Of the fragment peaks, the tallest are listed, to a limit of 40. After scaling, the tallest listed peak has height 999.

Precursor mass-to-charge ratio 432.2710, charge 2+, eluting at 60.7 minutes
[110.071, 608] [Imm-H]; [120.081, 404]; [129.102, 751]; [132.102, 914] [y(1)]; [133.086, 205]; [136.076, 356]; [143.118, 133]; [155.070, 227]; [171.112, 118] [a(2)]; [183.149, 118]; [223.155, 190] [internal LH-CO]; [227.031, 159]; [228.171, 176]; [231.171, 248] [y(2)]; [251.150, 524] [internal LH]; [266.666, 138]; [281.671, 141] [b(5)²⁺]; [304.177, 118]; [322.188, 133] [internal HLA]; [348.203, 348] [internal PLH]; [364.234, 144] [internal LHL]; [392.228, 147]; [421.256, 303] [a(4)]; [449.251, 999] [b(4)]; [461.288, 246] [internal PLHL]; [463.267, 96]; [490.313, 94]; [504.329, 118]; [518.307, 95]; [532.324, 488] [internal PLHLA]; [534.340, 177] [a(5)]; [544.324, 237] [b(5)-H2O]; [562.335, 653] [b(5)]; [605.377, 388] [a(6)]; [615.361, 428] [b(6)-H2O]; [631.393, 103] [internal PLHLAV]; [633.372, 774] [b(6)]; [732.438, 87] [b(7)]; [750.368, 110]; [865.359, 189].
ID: TPLHLAVI
Posterior probability: 85%
Other possibilities: TPLHLAVL (10%)
Leucine and isoleucine cannot be told apart here.
Mods: none
Calculated monoisotopic mass: 862.5276 Da
Mass error: -0.2 ppm
Matched intensity: 69%
Bond coverage: 4 of 7
Precursor neutral mass: 862.527 Da

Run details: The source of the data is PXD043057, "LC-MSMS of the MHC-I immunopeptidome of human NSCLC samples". The sample was prepared from Homo sapiens. Sample conditions: material: lung tumor tissue; clinical group: non-small cell lung carcinoma; extract: MHC class I immunoprecipitation (W6/32), eluted peptides. Digestion: none; peptides measured without protease treatment. The peptides were measured on orbitrap.